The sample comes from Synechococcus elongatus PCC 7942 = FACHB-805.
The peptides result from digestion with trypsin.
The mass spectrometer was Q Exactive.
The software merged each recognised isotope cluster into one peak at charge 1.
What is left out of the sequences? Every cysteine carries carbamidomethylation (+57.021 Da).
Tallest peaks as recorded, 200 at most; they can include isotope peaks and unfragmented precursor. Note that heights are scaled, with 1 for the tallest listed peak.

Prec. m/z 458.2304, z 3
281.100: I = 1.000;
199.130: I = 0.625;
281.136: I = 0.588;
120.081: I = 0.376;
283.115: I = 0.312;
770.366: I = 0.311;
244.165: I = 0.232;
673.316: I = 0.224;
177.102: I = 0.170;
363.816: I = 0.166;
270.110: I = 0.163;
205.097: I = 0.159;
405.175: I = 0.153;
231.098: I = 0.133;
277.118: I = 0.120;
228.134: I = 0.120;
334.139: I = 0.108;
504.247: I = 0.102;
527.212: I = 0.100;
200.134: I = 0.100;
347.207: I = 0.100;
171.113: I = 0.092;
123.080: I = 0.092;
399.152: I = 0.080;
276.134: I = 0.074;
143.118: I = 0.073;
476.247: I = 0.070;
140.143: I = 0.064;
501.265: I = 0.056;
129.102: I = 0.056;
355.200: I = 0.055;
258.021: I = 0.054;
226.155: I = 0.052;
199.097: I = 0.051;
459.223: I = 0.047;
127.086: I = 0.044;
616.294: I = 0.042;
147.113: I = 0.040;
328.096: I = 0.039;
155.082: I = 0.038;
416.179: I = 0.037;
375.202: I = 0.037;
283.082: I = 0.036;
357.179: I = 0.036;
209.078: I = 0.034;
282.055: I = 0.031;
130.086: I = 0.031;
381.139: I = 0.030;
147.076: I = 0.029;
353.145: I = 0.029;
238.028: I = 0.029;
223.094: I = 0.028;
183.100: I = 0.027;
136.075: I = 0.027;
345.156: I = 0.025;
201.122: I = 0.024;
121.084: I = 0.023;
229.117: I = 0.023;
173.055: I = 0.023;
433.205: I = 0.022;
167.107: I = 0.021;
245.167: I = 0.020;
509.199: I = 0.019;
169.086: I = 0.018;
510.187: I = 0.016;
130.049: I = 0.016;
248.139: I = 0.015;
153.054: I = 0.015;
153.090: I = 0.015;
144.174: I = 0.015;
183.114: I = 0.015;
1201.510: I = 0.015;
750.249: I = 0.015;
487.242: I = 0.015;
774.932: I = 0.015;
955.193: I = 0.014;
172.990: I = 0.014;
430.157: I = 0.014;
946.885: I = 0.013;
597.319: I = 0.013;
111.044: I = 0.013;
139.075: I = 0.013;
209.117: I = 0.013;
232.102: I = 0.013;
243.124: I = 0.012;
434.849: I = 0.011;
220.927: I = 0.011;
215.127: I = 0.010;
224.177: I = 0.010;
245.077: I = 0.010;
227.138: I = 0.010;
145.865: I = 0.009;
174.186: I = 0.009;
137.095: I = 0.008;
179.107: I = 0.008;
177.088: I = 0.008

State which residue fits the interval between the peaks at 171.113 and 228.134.
Observed difference: 57.021. Matching residue: glycine (G). Residue mass: 57.021.

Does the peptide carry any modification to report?
No, none to report.

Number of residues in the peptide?
Residues: 13.

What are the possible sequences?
{"VAGFEVPGDEQPK": 0.99}

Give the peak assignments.
  120.081 imm F
  770.366 y7
  244.165 y2
  673.316 y6
  270.110 internal-PGD
  405.175 internal-AGFE
  228.134 b3
  334.139 internal-GFE
  504.247 b5
  527.212 internal-PGDEQ
  347.207 a4
  171.113 b2
  399.152 internal-PGDE
  276.134 internal-AGF
  143.118 a2
  476.247 a5
  501.265 y4
  129.102 y1-H2O
  355.200 y3-NH3
  226.155 y2-H2O
  616.294 y5
  147.113 y1
  375.202 b4
  130.086 y1-NH3
  121.084 imm F 13C
  433.205 internal-GFEV
  245.167 y2 13C
  430.157 internal-GDEQ
  227.138 y2-NH3

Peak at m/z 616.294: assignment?
The ion y5 accounts for m/z 616.294: the last 5 residues (DEQPK), charge 1+.

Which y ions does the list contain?
y1, y2, y4, y5, y6 and y7.

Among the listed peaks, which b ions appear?
b2, b3, b4 and b5.